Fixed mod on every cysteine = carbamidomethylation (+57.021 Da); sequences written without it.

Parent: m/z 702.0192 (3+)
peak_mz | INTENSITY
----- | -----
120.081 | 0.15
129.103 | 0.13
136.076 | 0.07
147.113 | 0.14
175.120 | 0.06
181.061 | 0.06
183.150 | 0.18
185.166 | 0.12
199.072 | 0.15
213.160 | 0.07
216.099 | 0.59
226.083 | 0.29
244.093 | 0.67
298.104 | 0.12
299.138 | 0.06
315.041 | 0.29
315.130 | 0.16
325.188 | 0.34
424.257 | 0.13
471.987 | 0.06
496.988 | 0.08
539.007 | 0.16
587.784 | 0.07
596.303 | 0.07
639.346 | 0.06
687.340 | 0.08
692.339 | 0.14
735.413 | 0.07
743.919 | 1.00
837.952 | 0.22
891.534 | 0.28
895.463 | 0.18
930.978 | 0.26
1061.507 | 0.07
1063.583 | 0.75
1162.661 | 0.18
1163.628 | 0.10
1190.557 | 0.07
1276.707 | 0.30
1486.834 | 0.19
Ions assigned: 120.081 -> Imm-F; 216.099 -> a2; 226.083 -> b2-H2O; 244.093 -> b2; 298.104 -> b3-NH3; 315.130 -> b3; 325.188 -> int PIN; 424.257 -> int PINV; 596.303 -> int PINVGD; 735.413 -> y14-NH3^2+; 743.919 -> y14^2+; 837.952 -> y16^2+; 891.534 -> y8; 895.463 -> y17^2+; 930.978 -> y18^2+; 1063.583 -> y10; 1162.661 -> y11; 1276.707 -> y12; 1486.834 -> y14
Putative IDs:
1. NEADGMPINVGDGGLFEKKL [0.90]
Monoisotopic mass: 2103.0307 Da
Intensity explained: 73%
Protein match: Ciliary neurotrophic factor (CNTF, P26441)
Residues: 137-156
Order not shown by the fragments: N1-E2, G5-M6, P7-I8, G11-D12, G13-L20

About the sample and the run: Source species: Homo sapiens. Ions fragmented via HCD.